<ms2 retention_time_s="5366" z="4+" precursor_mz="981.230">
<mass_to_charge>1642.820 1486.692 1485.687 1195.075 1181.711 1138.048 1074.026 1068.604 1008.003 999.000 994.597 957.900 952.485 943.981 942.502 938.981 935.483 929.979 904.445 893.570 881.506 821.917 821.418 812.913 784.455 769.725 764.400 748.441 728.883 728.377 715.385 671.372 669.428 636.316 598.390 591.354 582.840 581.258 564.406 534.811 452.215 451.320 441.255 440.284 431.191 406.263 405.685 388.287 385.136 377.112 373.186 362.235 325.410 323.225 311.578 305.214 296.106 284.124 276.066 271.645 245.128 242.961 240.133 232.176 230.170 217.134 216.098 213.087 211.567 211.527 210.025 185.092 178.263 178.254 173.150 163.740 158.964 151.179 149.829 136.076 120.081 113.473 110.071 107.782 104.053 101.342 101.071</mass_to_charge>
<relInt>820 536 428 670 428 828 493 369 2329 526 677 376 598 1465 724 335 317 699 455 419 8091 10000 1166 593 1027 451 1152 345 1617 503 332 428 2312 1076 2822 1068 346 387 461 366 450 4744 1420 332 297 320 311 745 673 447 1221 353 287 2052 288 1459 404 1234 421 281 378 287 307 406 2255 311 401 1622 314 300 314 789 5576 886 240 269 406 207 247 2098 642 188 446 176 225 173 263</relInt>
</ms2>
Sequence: [TMTpro]-TDDK[TMTpro]IC[Carbamidomethyl]DADPFQMENTDC[Carbamidomethyl]YLPDAFK[TMTpro]
Assignment confidence: secure
Runners-up: none
Mods: a TMTpro tag on the N-terminus, a TMTpro tag on K4, carbamidomethylation on C6, carbamidomethylation on C18 and a TMTpro tag on K25 | Chemical formula: C152[13C]21H264N34[15N]6O56S3 | Monoisotopic mass: 3920.8729 Da | Share of listed intensity explained: 67% | Cleavages seen: 18 of 24 | Protein: Adhesion G protein-coupled receptor L2 (Adgrl2, Q8JZZ7) | Position in protein: 67-91 | Taxon: Mus musculus | Measured neutral mass: 3920.891 Da
Identified fragments: [(101.071, "Q immonium"), (104.053, "M immonium"), (120.081, "F immonium"), (136.076, "Y immonium"), (185.092, "int(DP-28)"), (213.087, "int(DP)"), (216.098, "int(NT)"), (217.134, "int(PF-28)"), (245.128, "int(PF)"), (276.066, "int(C[Carbamidomethyl]D)"), (284.124, "int(ADP)"), (305.214, "intact tag"), (373.186, "int(PFQ)"), (377.112, "int(TDC[Carbamidomethyl])"), (406.263, "b1"), (431.191, "int(ADPF)"), (441.255, "y5^2"), (451.320, "y1"), (534.811, "b4^2"), (582.840, "b5-17^2"), (591.354, "b5^2"), (598.390, "y2"), (636.316, "b3"), (669.428, "y3"), (671.372, "b6^2"), (728.883, "b7^2"), (764.400, "b8^2"), (784.455, "y4"), (812.913, "b9-18^2"), (821.917, "b9^2"), (881.506, "y5"), (943.981, "b11^2"), (994.597, "y6"), (999.000, "b12-18^2"), (1008.003, "b12^2"), (1068.604, "b4"), (1138.048, "b14^2"), (1181.711, "b5"), (1195.075, "b15^2"), (1642.820, "b9")]

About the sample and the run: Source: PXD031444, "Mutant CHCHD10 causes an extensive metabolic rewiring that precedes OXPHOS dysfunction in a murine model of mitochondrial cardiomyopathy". Source organism: Mus musculus. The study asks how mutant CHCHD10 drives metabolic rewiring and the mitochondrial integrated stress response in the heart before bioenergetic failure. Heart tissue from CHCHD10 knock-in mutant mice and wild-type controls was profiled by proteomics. Sample conditions: material: heart. Digest: trypsin. MS instrument: Orbitrap Fusion Lumos | fragmentation: HCD.